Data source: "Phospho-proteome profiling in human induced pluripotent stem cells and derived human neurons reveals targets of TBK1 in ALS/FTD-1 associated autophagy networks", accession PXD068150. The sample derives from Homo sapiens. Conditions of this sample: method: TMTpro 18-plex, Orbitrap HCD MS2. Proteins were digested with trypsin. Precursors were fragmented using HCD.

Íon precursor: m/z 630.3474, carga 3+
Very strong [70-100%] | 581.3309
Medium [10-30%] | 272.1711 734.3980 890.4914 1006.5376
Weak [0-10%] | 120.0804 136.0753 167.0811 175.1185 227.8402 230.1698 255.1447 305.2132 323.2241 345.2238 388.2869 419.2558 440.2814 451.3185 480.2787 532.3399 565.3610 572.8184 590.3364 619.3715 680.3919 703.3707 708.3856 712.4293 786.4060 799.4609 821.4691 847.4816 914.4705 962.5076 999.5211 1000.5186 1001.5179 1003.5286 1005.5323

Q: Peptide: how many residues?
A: A total of 11 residues.

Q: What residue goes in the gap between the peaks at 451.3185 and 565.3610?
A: The peaks are 114.0425 apart, matching asparagine (N) with residue mass 114.0429.

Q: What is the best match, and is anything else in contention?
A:
1. (+304.21)-NLSDIDQSFNK(+304.21) (0.99)

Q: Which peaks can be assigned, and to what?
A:
120.0804	F immonium
305.2132	whole tag
419.2558	b1
451.3185	y1
532.3399	b2
565.3610	y2
619.3715	b3
712.4293	y3
734.3980	b4
799.4609	y4
847.4816	b5
962.5076	b6

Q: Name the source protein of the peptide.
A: Serine-protein kinase ATM (ATM, Q13315), residues 2994 to 3004.

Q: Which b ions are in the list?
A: b1, b2, b3, b4, b5 and b6.

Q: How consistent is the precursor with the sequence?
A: Expected m/z 630.3469; deviation +0.9 ppm.